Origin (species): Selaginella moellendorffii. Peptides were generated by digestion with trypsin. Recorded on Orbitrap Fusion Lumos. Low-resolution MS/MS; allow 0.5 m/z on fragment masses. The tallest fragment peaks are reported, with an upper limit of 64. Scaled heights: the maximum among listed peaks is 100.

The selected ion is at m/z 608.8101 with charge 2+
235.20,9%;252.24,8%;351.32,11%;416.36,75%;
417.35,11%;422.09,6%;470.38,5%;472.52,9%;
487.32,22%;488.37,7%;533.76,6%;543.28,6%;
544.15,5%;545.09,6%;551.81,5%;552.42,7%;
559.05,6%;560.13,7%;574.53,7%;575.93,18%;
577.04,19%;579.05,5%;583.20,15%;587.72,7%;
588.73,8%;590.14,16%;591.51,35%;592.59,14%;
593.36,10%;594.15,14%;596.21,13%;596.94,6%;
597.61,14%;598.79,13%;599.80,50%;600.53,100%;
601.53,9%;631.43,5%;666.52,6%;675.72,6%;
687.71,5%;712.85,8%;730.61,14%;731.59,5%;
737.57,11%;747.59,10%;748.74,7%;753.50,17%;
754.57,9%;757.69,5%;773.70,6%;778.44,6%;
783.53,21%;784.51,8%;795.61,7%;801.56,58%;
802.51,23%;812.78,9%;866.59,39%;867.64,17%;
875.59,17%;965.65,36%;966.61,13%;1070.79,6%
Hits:
1. AGGGVQM(+15.99)LAPGSR - 99%
Formula: C49H85N17O17S
Monoisotopic mass: 1215.6030 Da
Explained intensity: 43%
Backbone bonds with an ion: 6 of 12
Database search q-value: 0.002
Observed mass: 1215.606 Da
Residues whose order the peaks leave open: A1-G2, G3-V5, P10-R13
Peaks accounted for: 416.36: y(4)+ | 417.35: y(4)+ M+1 | 487.32: y(5)+ | 488.37: y(5)+ M+1 | 545.09: y(11)++ | 599.80: precursor-H2O++ | 600.53: y(6)+ | 601.53: y(6)+ M+1 | 747.59: y(7)+ | 783.53: b(9)-H2O+ | 801.56: b(9)+ | 802.51: b(9)+ M+1 | 875.59: y(8)+ | 1070.79: y(11)-H2O+